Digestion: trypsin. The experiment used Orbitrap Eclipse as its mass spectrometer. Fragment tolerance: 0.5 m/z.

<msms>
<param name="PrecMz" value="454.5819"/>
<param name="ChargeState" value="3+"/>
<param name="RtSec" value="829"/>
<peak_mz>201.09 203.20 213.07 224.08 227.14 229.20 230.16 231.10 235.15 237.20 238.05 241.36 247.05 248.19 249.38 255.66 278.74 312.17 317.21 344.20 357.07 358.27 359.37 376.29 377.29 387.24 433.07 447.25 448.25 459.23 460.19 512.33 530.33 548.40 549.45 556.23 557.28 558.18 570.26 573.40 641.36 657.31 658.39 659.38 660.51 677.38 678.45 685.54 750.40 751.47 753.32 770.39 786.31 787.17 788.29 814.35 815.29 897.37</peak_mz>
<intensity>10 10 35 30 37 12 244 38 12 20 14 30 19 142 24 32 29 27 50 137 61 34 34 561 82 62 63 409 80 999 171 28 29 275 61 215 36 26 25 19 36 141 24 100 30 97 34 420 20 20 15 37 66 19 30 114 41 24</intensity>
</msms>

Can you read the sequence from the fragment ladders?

From precursor m/z 454.5819 and charge 3+, the neutral mass comes to 1360.724 Da.

y ladder, starting at 19.018 for water plus a proton, read from the C-terminus:
y1 376.29: +357.27 = K(+229.16)
y2 447.25: +70.96 = A
y3 548.40: +101.15 = T
y4 677.38: +128.98 = E
The whole peptide (MH+) lies 684.35 above the last y ion, matching a stretch that the mass alone does not identify

We read the b series from the N-terminus, starting from a proton (1.007):
b1 344.20: +343.19 = N with the terminal +229.16
b2 459.23: +115.03 = D
b3 556.23: +97.00 = P
b5 814.35: +258.12 = perhaps E + E
The whole peptide (MH+ - H2O) lies 529.37 above the last b ion, matching a stretch that the mass alone does not identify

b 556.23 plus y 677.38 differs from the neutral mass plus two protons by 129.13 = E

The matching peptide is (tmt)-NDPEETAK(tmt); 1360.724 Da is its calculated mass.

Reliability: near certain
Ions assigned: [(230.16, "b2++"), (344.20, "b1"), (376.29, "y1"), (377.29, "y1 13C"), (447.25, "y2"), (448.25, "y2 13C"), (459.23, "b2"), (460.19, "b2 13C"), (530.33, "y3-H2O"), (548.40, "y3"), (549.45, "y3 13C"), (556.23, "b3"), (557.28, "b3 13C"), (657.31, "a4"), (659.38, "y4-H2O"), (660.51, "y4-H2O 13C"), (677.38, "y4"), (678.45, "y4 13C"), (814.35, "b5"), (815.29, "b5 13C"), (897.37, "b6-H2O")]